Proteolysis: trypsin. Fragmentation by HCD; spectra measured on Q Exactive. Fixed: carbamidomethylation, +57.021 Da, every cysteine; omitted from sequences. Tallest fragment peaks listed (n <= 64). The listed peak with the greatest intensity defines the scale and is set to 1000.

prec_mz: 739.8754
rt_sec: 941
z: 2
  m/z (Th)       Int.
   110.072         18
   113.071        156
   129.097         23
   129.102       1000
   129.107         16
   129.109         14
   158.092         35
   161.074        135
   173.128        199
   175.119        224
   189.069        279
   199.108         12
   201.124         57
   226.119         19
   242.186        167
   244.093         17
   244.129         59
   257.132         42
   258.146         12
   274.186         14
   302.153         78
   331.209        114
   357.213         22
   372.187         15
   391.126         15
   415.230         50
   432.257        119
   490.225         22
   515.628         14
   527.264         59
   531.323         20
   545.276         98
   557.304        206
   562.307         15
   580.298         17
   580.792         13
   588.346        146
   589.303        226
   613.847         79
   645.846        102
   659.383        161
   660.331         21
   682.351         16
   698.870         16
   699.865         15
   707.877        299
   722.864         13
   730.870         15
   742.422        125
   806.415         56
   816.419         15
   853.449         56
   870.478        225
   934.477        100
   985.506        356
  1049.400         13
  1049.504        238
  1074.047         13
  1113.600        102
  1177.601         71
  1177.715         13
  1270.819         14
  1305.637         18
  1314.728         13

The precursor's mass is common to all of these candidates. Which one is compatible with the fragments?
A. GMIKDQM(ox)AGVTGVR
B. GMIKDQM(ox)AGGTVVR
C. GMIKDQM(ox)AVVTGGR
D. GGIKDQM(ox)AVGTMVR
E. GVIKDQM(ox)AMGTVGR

A, which is GMIKDQM(ox)AGVTGVR.

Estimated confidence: 0.99
What each peak is: 158.092 [y1-NH3], 161.074 [a2], 173.128 [internal-VT-CO], 175.119 [y1], 189.069 [b2], 201.124 [internal-VT], 242.186 [internal-IK], 244.093 [internal-DQ], 244.129 [internal-KD], 258.146 [internal-GVT], 274.186 [y2], 302.153 [b3], 331.209 [y3], 357.213 [internal-IKD], 372.187 [internal-KDQ], 391.126 [internal-DQM(ox)], 415.230 [y4-NH3], 432.257 [y4], 527.264 [b5-H2O], 531.323 [y5], 545.276 [b5], 557.304 [y11-CH4SO^2], 580.298 [y11-H2O^2], 580.792 [y11-NH3^2], 588.346 [y6], 589.303 [y11^2], 613.847 [y12-CH4SO^2], 645.846 [y12^2], 659.383 [y7], 707.877 [precursor-CH4SO^2], 730.870 [precursor-H2O^2], 742.422 [y8-CH4SO], 806.415 [y8], 870.478 [y9-CH4SO], 934.477 [y9], 985.506 [y10-CH4SO], 1049.504 [y10], 1113.600 [y11-CH4SO], 1177.601 [y11]